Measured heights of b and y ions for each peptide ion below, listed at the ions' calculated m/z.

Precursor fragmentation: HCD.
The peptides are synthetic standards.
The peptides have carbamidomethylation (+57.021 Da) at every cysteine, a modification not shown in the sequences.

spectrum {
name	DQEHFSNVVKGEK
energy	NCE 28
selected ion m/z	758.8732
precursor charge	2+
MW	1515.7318
147.113 [0.167] [y1]
244.093 [0.333] [b2]
276.155 [0.083] [y2]
333.177 [1.000] [y3]
373.135 [0.167] [b3]
461.272 [0.500] [y4]
510.194 [0.583] [b4]
560.340 [0.250] [y5]
572.809 [0.917] [y10²⁺]
621.299 [0.083] [b11²⁺]
637.330 [0.500] [y11²⁺]
657.263 [0.417] [b5]
685.820 [0.500] [b12²⁺]
701.360 [0.583] [y12²⁺]
744.295 [0.083] [b6]
773.452 [0.167] [y7]
858.338 [0.083] [b7]
860.484 [0.583] [y8]
957.406 [0.417] [b8]
1007.552 [0.750] [y9]
1056.474 [0.500] [b9]
1144.611 [0.333] [y10]
1184.569 [0.167] [b10]
1273.654 [0.083] [y11]
}

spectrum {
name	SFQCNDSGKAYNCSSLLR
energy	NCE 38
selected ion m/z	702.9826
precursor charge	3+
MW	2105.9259
175.119 [0.410] [y1]
235.108 [0.250] [b2]
288.203 [0.130] [y2]
363.166 [0.080] [b3]
401.287 [0.110] [y3]
488.319 [0.240] [y4]
575.351 [0.370] [y5]
606.314 [0.090] [y10²⁺]
634.824 [0.020] [y11²⁺]
678.340 [0.140] [y12²⁺]
735.382 [0.420] [y6]
735.854 [0.080] [y13²⁺]
792.875 [0.070] [y14²⁺]
849.425 [0.740] [y7]
872.891 [0.170] [y15²⁺]
1012.488 [0.720] [y8]
1083.525 [1.000] [y9]
1211.620 [0.100] [y10]
1268.642 [0.170] [y11]
1355.674 [0.130] [y12]
1470.701 [0.020] [y13]
}

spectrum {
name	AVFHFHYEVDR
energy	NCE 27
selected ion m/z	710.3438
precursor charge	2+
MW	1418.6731
171.113 [0.070] [b2]
175.119 [0.250] [y1]
290.146 [0.030] [y2]
318.181 [0.020] [b3]
389.214 [0.090] [y3]
455.240 [0.290] [b4]
483.227 [0.050] [y7²⁺]
518.257 [0.100] [y4]
551.757 [0.660] [y8²⁺]
602.309 [0.230] [b5]
625.291 [1.000] [y9²⁺]
674.825 [0.100] [y10²⁺]
681.320 [0.240] [y5]
739.367 [0.090] [b6]
818.379 [0.640] [y6]
902.431 [0.060] [b7]
965.448 [0.710] [y7]
1031.473 [0.060] [b8]
1102.506 [0.250] [y8]
1130.542 [0.020] [b9]
1245.569 [0.140] [b10]
}

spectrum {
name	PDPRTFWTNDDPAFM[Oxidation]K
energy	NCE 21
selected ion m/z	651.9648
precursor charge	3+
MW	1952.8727
147.113 [0.050] [y1]
213.087 [0.470] [b2]
294.148 [0.040] [y2]
450.722 [0.200] [b7²⁺]
501.246 [0.190] [b8²⁺]
527.729 [0.060] [y9²⁺]
558.267 [0.150] [b9²⁺]
609.307 [0.620] [y5]
615.781 [0.170] [b10²⁺]
673.294 [0.790] [b11²⁺]
724.333 [0.170] [y6]
839.360 [0.210] [y7]
871.404 [1.000] [y14²⁺]
900.436 [0.060] [b7]
904.391 [0.070] [b15²⁺]
928.917 [0.140] [y15²⁺]
953.403 [0.190] [y8]
1054.451 [0.080] [y9]
}

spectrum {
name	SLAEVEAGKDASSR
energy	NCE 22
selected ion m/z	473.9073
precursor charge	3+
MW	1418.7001
201.123 [0.140] [b2]
272.160 [0.020] [b3]
396.204 [0.010] [y8²⁺]
460.725 [0.020] [y9²⁺]
510.259 [0.070] [y10²⁺]
574.781 [0.120] [y11²⁺]
610.299 [1.000] [y12²⁺]
666.841 [0.010] [y13²⁺]
}

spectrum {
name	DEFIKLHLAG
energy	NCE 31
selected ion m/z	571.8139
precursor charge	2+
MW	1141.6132
147.076 [0.140] [y2]
245.077 [1.000] [b2]
260.160 [0.150] [y3]
319.703 [0.030] [y6²⁺]
376.245 [0.030] [y7²⁺]
392.145 [0.580] [b3]
397.219 [0.210] [y4]
442.237 [0.920] [b7²⁺]
449.779 [0.390] [y8²⁺]
498.779 [0.340] [b8²⁺]
505.229 [0.090] [b4]
510.303 [0.130] [y5]
514.300 [0.090] [y9²⁺]
534.298 [0.190] [b9²⁺]
633.324 [0.030] [b5]
638.398 [0.570] [y6]
746.408 [0.110] [b6]
751.482 [0.330] [y7]
883.467 [0.510] [b7]
898.551 [0.240] [y8]
996.551 [0.030] [b8]
}

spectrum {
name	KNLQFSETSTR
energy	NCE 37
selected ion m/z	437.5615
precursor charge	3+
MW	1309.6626
175.119 [0.520] [y1]
243.145 [0.100] [b2]
276.167 [0.180] [y2]
356.229 [0.170] [b3]
363.199 [0.610] [y3]
414.198 [0.010] [y7²⁺]
464.246 [1.000] [y4]
484.288 [0.190] [b4]
593.289 [0.530] [y5]
631.356 [0.090] [b5]
680.321 [0.390] [y6]
718.388 [0.030] [b6]
827.389 [0.060] [y7]
847.431 [0.020] [b7]
}

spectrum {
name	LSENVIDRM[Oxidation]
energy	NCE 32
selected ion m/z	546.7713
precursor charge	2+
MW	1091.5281
166.053 [0.280] [y1]
201.123 [0.270] [b2]
322.154 [0.160] [y2]
330.166 [0.040] [b3]
437.181 [0.440] [y3]
543.277 [0.110] [b5]
550.265 [1.000] [y4]
649.334 [0.280] [y5]
763.377 [0.450] [y6]
892.419 [0.280] [y7]
927.489 [0.040] [b8]
979.451 [0.360] [y8]
}

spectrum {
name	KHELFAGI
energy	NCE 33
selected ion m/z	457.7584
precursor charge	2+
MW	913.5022
132.102 [0.700] [y1]
189.123 [1.000] [y2]
260.160 [0.140] [y3]
266.161 [0.210] [b2]
328.182 [0.050] [b5²⁺]
363.700 [0.050] [b6²⁺]
392.211 [0.060] [b7²⁺]
395.204 [0.100] [b3]
407.229 [0.030] [y4]
508.288 [0.090] [b4]
655.356 [0.130] [b5]
726.393 [0.190] [b6]
783.415 [0.230] [b7]
}